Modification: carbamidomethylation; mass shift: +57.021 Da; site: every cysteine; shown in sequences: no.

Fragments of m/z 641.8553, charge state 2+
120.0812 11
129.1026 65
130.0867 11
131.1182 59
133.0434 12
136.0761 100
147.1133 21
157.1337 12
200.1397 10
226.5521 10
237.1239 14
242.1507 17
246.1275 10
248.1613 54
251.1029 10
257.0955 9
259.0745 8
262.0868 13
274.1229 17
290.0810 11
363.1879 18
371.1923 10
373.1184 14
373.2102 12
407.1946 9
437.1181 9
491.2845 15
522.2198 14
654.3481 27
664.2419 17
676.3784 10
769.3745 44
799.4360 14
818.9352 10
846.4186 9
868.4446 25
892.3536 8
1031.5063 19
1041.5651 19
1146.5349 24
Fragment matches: 129.1026 [y1-H2O], 130.0867 [y1-NH3], 147.1133 [y1], 242.1507 [b2], 371.1923 [b3], 373.2102 [y3], 799.4360 [y7], 1041.5651 [y9]
Shortlist:
- IQEIAQLNPEK	likely
- LQEILGSFFTK	long shot
More than one sequence is compatible with the scan.

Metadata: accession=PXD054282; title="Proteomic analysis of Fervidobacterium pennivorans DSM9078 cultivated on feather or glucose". The origin of the sample is Fervidobacterium pennivorans DSM 9078. Experimental condition: strain: DSM 9078; genome: CP003260. Protein digestion was performed with trypsin. The instrument was Orbitrap Exploris 480.